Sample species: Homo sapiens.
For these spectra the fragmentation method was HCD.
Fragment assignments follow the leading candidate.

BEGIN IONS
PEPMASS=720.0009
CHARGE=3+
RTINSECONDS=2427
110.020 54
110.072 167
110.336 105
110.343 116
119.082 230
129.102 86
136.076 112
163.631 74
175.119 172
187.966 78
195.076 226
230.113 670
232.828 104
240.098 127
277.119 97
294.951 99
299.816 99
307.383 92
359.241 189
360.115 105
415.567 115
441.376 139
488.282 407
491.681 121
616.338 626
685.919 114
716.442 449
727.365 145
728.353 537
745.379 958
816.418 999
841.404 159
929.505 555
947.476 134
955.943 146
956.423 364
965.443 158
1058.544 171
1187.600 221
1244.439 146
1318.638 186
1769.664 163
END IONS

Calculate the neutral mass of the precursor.
2156.981 Da, obtained as 3 × (m/z − 1.00728).

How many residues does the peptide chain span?
Its length is 18 residues.

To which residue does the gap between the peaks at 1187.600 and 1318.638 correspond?
Subtraction gives 131.038, which matches the residue mass of methionine (M) (131.040).

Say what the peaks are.
175.119	y1 +R
359.241	y3 +IA
488.282	y4 +E
616.338	y5 +Q
745.379	y6 +E
816.418	y7 +A
929.505	y8 +L
1058.544	y9 +E
1187.600	y10 +E
1318.638	y11 +M
728.353	y12(2+) +H
230.113	b2 +TQ
727.365	y6-H2O
955.943	y16-H2O(2+)
956.423	y16-NH3(2+)
110.072	Imm-H

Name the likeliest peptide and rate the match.
1. TQM[Oxidation]TPQHMEELAEQEIAR (0.98)

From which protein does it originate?
Cyclic AMP-responsive element-binding protein 3 (CREB3, O43889), residues 102 to 119.

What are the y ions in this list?
y1, y3, y4, y5, y6, y7, y8, y9, y10, y11 and y12.